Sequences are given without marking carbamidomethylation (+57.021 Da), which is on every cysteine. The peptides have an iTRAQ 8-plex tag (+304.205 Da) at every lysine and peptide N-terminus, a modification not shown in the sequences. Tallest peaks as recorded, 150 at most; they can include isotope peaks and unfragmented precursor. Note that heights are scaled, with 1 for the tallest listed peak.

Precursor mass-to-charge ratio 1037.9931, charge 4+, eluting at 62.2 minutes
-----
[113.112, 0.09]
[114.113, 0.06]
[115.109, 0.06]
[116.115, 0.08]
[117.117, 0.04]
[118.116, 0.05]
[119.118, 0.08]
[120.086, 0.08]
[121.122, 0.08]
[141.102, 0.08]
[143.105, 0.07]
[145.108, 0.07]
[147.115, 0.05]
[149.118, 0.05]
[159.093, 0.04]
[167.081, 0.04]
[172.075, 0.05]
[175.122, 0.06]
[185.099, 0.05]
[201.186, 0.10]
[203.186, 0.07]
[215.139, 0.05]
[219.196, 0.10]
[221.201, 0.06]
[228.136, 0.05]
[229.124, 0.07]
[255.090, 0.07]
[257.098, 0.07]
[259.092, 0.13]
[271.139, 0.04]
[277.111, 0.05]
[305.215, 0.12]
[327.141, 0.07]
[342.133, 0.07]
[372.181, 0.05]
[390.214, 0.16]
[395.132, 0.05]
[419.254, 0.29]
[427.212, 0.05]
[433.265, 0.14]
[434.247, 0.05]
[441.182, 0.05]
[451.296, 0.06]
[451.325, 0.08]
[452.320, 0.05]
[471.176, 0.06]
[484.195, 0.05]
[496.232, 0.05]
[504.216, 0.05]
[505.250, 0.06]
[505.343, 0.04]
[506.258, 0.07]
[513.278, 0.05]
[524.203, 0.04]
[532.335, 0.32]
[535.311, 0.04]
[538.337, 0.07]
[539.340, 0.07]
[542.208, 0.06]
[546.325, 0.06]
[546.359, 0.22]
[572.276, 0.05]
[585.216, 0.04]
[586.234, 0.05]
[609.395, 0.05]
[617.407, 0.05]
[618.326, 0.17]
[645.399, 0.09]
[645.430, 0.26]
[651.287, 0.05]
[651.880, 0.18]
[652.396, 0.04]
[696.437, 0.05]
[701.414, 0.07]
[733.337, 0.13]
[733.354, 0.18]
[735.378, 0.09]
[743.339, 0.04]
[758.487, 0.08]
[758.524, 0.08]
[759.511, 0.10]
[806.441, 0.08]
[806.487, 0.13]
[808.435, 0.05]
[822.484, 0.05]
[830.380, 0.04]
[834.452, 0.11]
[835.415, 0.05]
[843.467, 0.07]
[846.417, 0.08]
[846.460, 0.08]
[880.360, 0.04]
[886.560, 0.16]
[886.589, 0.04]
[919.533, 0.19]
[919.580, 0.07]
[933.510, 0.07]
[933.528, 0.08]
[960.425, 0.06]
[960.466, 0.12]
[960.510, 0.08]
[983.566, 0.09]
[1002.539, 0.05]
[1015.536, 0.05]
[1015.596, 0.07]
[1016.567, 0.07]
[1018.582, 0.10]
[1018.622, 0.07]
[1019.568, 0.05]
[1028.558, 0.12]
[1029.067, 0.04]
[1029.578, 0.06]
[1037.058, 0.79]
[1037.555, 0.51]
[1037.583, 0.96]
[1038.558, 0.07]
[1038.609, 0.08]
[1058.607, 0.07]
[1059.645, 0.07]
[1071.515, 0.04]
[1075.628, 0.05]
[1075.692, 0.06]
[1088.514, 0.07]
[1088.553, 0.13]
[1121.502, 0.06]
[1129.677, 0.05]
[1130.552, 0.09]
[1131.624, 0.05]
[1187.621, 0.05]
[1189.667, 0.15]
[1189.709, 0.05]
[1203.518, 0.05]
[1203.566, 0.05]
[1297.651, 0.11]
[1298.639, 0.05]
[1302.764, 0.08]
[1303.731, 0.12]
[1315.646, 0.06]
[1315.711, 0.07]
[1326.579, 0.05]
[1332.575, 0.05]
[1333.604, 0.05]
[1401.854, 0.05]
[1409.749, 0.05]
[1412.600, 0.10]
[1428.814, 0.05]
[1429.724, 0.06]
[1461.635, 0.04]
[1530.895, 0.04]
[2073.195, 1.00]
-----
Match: QLPYLVGNIVEILEM[Oxidation]NPEDEAEEDGANIDLDSQR
Estimated probability: 0.90
Modified residues: oxidation on M15 | Calculated monoisotopic mass: 4148.0050 Da | Backbone bonds with an ion: 19 of 33 | Neutral mass: 4147.943 Da | Residues the ladder does not order: P3-Y4, L5-V6, I12-A21, G25-A26, L30-D31, S32-Q33
Ion assignments:
mz,ion
546.359,b2
733.354,y6
618.326,y5
390.214,y3
1189.667,b8
433.265,b1
806.487,b4
960.466,y8
113.112,reporter
116.115,reporter
121.122,reporter
1302.764,b9
119.118,reporter
846.417,y7
1018.622,b6
1088.514,y10
1058.607,b7-NH3
114.113,reporter
115.109,reporter
175.122,y1
1203.566,y11
1075.628,b7
1332.575,y12
118.116,reporter
1401.854,b10
117.117,reporter
1071.515,y10-NH3
880.360,y16-NH3++
1461.635,y13
1530.895,b11

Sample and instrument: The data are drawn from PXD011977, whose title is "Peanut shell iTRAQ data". Sample organism: Arachis hypogaea. Experimental condition: run type: fraction series; material: shell; extract: high-pH reversed-phase peptide fraction; itraq channels: mixed treatment conditions. Cleavage enzyme: trypsin. For these measurements the instrument was TripleTOF 5600.